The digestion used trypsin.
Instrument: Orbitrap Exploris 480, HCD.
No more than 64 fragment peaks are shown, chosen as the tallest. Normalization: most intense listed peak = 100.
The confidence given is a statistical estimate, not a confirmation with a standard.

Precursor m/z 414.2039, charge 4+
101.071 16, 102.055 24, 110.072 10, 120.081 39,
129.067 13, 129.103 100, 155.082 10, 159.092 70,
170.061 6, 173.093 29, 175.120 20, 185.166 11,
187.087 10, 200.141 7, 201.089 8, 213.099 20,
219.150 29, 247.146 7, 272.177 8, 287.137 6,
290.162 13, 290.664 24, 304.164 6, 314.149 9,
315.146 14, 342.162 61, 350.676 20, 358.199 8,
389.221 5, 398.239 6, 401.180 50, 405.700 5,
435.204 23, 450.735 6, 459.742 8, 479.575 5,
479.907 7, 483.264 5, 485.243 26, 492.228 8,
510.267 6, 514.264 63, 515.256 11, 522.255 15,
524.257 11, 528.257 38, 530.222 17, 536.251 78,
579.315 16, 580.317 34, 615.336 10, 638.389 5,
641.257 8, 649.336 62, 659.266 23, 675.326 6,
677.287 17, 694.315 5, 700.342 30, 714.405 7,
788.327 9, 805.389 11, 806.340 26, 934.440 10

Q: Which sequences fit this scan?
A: AEDREEFKLTMER
Estimated probability: 99%
Could also be: none in contention

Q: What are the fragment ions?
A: immonium E = 102.055 | immonium F = 120.081 | a2 = 173.093 | y1 = 175.120 | b2 = 201.089 | y2-NH3 = 287.137 | y2 = 304.164 | y6^2 = 389.221 | internal-EDR = 401.180 | y3 = 435.204 | y11^3 = 485.243 | y12^3 = 528.257 | internal-EDRE = 530.222 | y4 = 536.251 | y5 = 649.336

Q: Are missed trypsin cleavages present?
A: Yes: after R4 and K8 (2 in all).

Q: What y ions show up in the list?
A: y1, y2, y3, y4, y5, y6, y11 and y12.

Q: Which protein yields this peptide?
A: Carbamoyl phosphate synthase large chain (carB, A0A1M6BTE4, Desulfofundulus thermosubterraneus), residues 124 to 136.

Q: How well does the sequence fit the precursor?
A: The m/z calculates to 414.2030, so the error is +2.2 ppm.